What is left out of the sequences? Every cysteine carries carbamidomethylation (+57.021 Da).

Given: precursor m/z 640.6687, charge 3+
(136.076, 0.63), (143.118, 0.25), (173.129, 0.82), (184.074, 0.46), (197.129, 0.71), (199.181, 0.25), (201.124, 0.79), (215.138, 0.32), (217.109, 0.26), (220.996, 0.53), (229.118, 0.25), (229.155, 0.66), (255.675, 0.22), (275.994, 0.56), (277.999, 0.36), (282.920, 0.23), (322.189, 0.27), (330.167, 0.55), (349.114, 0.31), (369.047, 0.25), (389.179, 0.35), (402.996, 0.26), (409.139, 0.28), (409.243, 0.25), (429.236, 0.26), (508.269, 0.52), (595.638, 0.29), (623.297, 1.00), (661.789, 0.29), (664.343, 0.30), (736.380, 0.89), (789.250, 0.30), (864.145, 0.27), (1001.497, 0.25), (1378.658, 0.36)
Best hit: SLEVIGDIDELLDWFR [99%]
Mods: none
Formula: C88H134N20O28
Monoisotopic mass: 1918.9676 Da
Mass error: +8.7 ppm
Share of listed intensity explained: 38%
Bonds covered: 8 of 15
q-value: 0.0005
Precursor neutral mass: 1918.984 Da
Order not fixed by the main ion series: S1-L2, G6-L11, F15-R16
Peak annotations: 173.129 is a2; 201.124 is b2; 322.189 is y2; 330.167 is b3; 429.236 is b4; 508.269 is y3; 623.297 is y4; 736.380 is y5; 1378.658 is y11

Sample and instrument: Digestion enzyme: trypsin. Source instrument: Q Exactive HF.